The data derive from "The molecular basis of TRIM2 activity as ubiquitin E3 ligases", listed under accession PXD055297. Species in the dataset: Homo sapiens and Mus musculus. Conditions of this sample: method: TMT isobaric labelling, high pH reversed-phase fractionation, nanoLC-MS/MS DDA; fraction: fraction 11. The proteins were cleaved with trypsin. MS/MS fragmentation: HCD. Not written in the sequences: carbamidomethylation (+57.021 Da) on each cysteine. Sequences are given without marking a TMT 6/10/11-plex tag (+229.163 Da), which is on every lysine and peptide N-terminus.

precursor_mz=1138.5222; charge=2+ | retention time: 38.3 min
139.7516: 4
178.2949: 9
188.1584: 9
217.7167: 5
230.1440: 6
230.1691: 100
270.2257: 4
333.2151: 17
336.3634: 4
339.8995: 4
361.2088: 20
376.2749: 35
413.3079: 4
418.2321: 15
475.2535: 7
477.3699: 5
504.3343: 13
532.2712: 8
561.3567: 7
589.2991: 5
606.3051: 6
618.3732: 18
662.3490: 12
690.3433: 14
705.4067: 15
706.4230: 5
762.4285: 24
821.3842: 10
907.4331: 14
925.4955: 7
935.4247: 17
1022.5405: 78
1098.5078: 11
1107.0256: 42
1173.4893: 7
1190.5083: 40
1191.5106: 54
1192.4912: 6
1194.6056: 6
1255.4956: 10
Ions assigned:
376.2749: y1 +K
504.3343: y2 +Q
561.3567: y3 +G
618.3732: y4 +G
705.4067: y5 +S
762.4285: y6 +G
925.4955: y7 +Y
1022.5405: y8 +P
1194.6056: y10 +GD
361.2088: b1 +M
418.2321: b2 +G
475.2535: b3 +G
532.2712: b4 +G
589.2991: b5 +G
690.3433: b6 +T
821.3842: b7 +M
935.4247: b8 +N
1190.5083: b11-CH4SO
333.2151: a1
662.3490: a6
907.4331: a8
230.1691: intact tag
1191.5106: b11-CH4SO isotope
Sequence: MGGGGTMNM[Oxidation]GDPYGSGGQK (90%)
Mods: oxidation on M9
Elemental formula: C87[13C]8H152N24[15N]2O32S3
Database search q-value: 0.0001
Residues whose order the peaks leave open: G10-D11